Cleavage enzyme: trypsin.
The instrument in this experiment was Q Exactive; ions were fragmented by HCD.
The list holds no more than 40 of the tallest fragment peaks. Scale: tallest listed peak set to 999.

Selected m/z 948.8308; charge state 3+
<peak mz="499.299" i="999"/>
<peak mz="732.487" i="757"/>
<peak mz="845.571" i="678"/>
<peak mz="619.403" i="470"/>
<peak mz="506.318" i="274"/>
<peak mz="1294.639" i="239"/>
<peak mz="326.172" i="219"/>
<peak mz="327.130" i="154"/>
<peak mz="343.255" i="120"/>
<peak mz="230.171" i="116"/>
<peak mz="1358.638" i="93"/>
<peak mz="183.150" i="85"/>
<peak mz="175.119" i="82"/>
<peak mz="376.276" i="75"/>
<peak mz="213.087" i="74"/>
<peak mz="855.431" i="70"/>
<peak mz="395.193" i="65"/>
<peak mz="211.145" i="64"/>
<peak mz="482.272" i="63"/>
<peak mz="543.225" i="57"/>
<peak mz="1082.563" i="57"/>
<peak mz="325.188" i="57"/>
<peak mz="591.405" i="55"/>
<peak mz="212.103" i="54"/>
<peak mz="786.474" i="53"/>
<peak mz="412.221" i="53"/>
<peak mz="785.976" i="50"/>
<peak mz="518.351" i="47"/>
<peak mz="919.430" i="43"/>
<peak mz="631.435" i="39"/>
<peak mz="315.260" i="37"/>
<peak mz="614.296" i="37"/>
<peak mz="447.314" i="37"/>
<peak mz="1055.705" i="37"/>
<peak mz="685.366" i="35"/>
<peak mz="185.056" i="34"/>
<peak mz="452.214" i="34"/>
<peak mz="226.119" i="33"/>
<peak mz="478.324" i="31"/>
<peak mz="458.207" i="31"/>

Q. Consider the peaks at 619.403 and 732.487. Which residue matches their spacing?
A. Delta = 113.084; match: leucine or isoleucine (L/I) (residue mass 113.084).

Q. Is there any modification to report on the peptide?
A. Yes, the peptide bears a TMT 6/10/11-plex tag on the N-terminus, carbamidomethylation on C9 and oxidation on M17.

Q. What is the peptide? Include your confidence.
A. [TMT6plex]-LYILLPLDC[Carbamidomethyl]GVPDNLSM[Oxidation]ADPNIR, 0.99

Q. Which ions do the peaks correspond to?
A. y1+ 175.119, y4+ 499.299, y6+ 685.366, y8+ 919.430, y12+ 1358.638, b1+ 343.255, b2+ 506.318, b3+ 619.403, b4+ 732.487, b5+ 845.571, b7+ 1055.705, y4-NH3+ 482.272, y8-CH4SO+ 855.431, y10-CH4SO+ 1082.563, y12-CH4SO+ 1294.639, a1+ 315.260, a2+ 478.324, a3+ 591.405, internal LP-CO 183.150, internal LP 211.145, internal PN 212.103, internal PD 213.087, internal PNI 325.188, internal PLD 326.172, internal PDN 327.130, internal PLDC[Carbamidomethyl]G 543.225, tag ion 230.171

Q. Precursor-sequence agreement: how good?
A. The m/z calculates to 948.8328, so the error is -2.1 ppm.

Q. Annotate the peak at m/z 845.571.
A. The m/z 845.571 peak is b5+, meaning the first 5 residues (LYILL), charge 1+.

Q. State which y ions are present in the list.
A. y1, y4, y6, y8 and y12.

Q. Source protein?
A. Stimulator of interferon genes protein (STING1, Q86WV6), residues 198 to 220.